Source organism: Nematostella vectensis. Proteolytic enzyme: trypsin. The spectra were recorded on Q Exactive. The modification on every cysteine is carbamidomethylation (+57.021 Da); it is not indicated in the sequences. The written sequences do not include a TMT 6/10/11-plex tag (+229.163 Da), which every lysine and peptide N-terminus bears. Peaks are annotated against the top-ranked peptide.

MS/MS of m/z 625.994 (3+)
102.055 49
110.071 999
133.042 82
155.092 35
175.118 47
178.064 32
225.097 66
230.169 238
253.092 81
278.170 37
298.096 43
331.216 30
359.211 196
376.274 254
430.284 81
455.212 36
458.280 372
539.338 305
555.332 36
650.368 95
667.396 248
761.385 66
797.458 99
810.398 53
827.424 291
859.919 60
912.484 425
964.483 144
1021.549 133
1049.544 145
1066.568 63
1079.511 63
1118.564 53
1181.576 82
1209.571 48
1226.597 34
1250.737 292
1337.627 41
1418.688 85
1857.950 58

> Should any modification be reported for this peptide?
No, nothing to report.

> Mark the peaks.
mz,ion
376.27,y1 +K
539.34,y2 +Y
667.40,y3 +Q
827.42,y4 +C
964.48,y5 +H
1079.51,y6 +D
1418.69,y9 +PLE
359.21,b1 +E
458.28,b2 +V
555.33,b3 +P
797.46,b5 +LE
912.48,b6 +D
1049.54,b7 +H
1209.57,b8 +C
1337.63,b9 +Q
650.37,y3-NH3
810.40,y4-NH3
331.22,a1
430.28,a2
1021.55,a7
1181.58,a8
225.10,internal-DH-CO
253.09,internal-DH
298.10,internal-HC
455.21,internal-PLED
102.06,Imm-E
110.07,Imm-H
133.04,Imm-C(cam)
230.17,cleaved tag

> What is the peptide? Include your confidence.
EVPLEDHCQYK
Reliability: 99%

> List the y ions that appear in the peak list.
y1, y2, y3, y4, y5, y6 and y9.

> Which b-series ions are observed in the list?
b1, b2, b3, b5, b6, b7, b8 and b9.

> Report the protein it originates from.
Glycosyl transferase CAP10 domain-containing protein (NEMVEDRAFT_v1g246296, A7SN24), residues 282 to 292.

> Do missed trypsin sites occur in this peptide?
None were missed.